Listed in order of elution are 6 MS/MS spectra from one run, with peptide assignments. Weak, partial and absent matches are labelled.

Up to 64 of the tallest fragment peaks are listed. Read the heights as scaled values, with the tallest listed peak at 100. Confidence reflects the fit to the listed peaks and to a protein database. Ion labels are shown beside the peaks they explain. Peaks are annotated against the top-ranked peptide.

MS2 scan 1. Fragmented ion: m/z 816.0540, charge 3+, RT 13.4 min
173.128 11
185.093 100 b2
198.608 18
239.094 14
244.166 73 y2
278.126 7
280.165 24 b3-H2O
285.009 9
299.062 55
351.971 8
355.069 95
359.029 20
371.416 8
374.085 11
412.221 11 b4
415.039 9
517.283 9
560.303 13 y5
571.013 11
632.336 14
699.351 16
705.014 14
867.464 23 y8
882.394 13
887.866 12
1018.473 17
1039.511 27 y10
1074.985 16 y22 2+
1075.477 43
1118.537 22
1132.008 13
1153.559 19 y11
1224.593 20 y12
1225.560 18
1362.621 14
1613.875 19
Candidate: PSINGTN[Deamidated]GTNGAHANGDGHINTTPK (35%); or PSINGTNGTN[Deamidated]GAHANGDGHINTTPK (35%); or PSIN[Deamidated]GTNGTNGAHANGDGHINTTPK (10%)

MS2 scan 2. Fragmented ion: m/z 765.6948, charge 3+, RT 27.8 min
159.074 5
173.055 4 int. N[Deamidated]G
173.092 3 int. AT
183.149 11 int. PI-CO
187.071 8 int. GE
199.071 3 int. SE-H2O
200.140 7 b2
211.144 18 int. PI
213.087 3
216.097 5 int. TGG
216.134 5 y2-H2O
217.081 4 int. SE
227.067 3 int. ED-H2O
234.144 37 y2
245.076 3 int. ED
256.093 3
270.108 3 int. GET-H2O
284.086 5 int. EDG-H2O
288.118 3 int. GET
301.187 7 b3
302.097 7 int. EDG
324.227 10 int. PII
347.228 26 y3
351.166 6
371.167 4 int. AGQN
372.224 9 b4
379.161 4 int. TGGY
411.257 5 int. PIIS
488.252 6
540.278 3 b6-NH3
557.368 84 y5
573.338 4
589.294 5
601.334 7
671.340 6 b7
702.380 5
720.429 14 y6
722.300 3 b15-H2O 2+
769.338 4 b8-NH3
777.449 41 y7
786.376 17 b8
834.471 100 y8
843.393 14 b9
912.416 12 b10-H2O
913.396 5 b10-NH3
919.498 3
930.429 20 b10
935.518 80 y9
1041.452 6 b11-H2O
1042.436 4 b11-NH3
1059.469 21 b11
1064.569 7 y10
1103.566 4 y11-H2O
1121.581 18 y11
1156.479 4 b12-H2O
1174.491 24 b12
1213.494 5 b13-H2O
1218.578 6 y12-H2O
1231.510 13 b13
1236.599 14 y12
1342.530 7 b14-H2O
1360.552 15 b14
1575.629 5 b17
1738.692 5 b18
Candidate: KATAGQNN[Deamidated]GSEDGETGGYPIISK (95%)
Theoretical neutral mass: 2294.0662 Da; Bonds covered: 17 of 22; Residues whose order the peaks leave open: K1-A2, G5-N7, P19-I20, S22-K23

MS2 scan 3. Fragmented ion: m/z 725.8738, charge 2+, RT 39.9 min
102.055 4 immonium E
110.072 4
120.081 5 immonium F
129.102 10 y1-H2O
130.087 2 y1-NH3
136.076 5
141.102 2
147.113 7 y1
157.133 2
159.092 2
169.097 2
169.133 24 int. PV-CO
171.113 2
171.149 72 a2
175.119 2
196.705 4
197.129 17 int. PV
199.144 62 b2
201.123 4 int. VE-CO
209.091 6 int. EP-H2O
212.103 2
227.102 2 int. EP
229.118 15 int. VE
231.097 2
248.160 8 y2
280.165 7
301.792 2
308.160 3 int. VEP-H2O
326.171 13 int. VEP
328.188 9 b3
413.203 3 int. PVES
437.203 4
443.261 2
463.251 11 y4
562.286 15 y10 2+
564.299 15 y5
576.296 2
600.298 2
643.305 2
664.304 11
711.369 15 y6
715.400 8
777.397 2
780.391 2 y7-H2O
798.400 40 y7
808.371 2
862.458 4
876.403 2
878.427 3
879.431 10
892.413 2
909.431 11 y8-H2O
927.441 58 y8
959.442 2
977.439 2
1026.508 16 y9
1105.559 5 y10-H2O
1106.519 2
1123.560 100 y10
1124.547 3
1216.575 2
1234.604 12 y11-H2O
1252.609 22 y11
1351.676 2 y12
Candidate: VVEPVESFTSQTK (99%)
Theoretical neutral mass: 1449.7351 Da; Bonds covered: 11 of 12; Residues whose order the peaks leave open: S10-Q11

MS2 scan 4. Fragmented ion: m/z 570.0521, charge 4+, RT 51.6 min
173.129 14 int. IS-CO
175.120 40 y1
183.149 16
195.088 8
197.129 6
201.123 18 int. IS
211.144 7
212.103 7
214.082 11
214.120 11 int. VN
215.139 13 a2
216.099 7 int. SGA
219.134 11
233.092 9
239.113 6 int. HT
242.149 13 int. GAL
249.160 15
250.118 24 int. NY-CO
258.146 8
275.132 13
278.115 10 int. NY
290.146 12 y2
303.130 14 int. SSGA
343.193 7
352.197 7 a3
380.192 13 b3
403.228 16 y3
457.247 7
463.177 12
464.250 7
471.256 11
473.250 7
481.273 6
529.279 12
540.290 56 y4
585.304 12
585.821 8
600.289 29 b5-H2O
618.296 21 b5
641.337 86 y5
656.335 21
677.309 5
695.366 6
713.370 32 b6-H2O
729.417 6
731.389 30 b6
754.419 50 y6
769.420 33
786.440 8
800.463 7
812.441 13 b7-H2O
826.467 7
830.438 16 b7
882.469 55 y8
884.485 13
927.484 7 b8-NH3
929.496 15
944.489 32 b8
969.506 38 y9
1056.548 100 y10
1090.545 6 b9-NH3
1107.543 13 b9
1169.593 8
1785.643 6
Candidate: ELHHTLVNYISSGALTHLDR with an M+1 precursor (99%)
Theoretical neutral mass: 2275.1709 Da; Bonds covered: 15 of 19; Residues whose order the peaks leave open: E1-H3, H4-T5, G13-A14

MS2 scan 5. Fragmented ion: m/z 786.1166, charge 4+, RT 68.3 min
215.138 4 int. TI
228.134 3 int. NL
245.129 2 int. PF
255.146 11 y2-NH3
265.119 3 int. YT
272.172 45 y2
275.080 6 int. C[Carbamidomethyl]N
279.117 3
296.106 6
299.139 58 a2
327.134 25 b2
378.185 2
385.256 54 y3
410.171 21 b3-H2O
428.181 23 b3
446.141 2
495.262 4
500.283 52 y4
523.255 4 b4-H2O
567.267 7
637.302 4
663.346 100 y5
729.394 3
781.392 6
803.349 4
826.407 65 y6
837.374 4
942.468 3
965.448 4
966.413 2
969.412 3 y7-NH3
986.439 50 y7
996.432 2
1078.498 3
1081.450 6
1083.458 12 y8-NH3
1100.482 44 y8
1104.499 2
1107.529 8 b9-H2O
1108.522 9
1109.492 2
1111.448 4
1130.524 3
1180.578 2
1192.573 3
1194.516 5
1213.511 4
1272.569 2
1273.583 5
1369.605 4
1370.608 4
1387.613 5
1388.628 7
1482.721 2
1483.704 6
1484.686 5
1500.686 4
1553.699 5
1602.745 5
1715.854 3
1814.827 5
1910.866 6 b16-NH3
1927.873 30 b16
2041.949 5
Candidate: YYTIN[Deamidated]GFKHPFIC[Carbamidomethyl]NGNLNC[Carbamidomethyl]YYDIPR with an M+1 precursor (65%); or YYTINGFKHPFIC[Carbamidomethyl]N[Deamidated]GNLNC[Carbamidomethyl]YYDIPR with an M+1 precursor (20%)

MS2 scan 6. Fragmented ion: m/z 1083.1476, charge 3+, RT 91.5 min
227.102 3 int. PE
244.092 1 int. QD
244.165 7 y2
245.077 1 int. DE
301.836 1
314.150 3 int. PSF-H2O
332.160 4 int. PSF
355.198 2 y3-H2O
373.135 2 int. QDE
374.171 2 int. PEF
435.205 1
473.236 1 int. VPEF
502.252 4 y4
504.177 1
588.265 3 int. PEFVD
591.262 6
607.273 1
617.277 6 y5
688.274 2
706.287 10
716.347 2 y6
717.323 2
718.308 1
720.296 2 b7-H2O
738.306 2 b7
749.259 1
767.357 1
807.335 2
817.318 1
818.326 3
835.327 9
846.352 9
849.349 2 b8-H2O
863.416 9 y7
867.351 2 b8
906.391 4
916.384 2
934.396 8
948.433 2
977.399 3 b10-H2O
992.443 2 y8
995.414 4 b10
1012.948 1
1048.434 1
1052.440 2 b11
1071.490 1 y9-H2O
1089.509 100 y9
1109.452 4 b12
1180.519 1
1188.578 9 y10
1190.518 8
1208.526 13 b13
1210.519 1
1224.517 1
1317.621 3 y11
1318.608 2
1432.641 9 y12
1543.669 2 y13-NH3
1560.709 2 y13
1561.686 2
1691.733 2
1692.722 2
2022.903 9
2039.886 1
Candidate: EMYGSGLEGAGGVPSFM[Oxidation]QDEVPEFVDEEPK with an M+1 precursor (80%); or EMYGSGLEGAGGVPSFM[Oxidation]Q[Deamidated]DEVPEFVDEEPK (15%); or EMYGSGLEGAGGVP[Oxidation]SFMQDEVPEFVDEEPK with an M+1 precursor (5%)

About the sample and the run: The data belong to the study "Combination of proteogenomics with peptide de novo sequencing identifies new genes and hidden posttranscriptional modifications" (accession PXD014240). Sample organism: Sordaria macrospora. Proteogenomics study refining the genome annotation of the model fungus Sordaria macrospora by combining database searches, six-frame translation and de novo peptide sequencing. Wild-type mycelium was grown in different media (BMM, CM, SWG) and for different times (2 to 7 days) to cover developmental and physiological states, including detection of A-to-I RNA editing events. The sample: strain: R19027 (wild type); genotype: wild type; genome: PRJNA391581; material: mycelium; time: 7 days; medium: BMM liquid medium; method: trypsin digestion, pH 8. For digestion, trypsin was used.